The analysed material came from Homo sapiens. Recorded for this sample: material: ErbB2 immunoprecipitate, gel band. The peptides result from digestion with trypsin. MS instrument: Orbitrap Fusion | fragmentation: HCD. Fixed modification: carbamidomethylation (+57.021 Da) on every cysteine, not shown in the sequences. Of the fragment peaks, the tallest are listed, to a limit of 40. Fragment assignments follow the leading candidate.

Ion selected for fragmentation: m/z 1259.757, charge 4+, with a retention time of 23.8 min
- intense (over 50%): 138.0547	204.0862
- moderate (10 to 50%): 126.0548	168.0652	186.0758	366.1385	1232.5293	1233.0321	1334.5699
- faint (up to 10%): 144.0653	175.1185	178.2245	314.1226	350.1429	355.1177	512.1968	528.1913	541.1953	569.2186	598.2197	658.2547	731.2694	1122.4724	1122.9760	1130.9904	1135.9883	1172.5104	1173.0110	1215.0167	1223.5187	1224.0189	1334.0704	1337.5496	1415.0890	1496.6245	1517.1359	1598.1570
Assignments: 175.1185 y1 +R; 355.1177 b3 +GHC; 541.1953 b4 +W; 598.2197 b5 +G; 1337.5496 b12; 138.0547 HexNAc fragment; 144.0653 HexNAc fragment; 168.0652 HexNAc-2H2O; 186.0758 HexNAc-H2O; 204.0862 HexNAc; 366.1385 HexHexNAc; 512.1968 HexHexNAcFuc; 528.1913 Hex2HexNAc; 1130.9904 Y0++; 1232.5293 Y1++; 1334.0704 Y2++; 1415.0890 Y3++; 1233.0321 Y1++ iso1; 1334.5699 Y2++ iso1
Peptide: GHCWGPGPTQCVNCSQFLR plus an N-glycan near 2774 Da; its composition is open, taking the precursor as the M+1 isotope peak 0.90